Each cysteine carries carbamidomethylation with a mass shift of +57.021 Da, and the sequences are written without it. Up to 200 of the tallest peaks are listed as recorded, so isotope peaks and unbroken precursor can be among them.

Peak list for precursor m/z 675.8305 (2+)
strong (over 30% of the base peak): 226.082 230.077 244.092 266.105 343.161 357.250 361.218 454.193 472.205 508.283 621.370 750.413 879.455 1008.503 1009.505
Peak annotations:
- y3+ +SVR, 361.22
- y4+ +F, 508.28
- y5+ +L, 621.37
- y6+ +E, 750.41
- y7+ +E, 879.46
- y8+ +E, 1008.50
- b2+ +(fo)-SQ, 244.09
- b3+ +V, 343.16
- b4+ +E, 472.21
- b2-H2O+, 226.08
- b4-H2O+, 454.19
- y8+ 13C, 1009.51
Likeliest peptide: (fo)-SQVEEELFSVR (0.90)
Modifications: formylation on the N-terminus
Share of listed intensity explained: 83%
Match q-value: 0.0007
Protein: Plectin (Plec, Q9QXS1)
Protein's organism: Mus musculus
Measured neutral mass: 1349.646 Da
Stretches of unproven order: S1-Q2, S9-R11

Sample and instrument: Derived from Mus musculus. Experimental condition: material: soleus muscle fiber sarcoplasm, laser-microdissected; extract: tryptic digest. The peptides come from proteins digested with trypsin. Spectrometer: Q Exactive.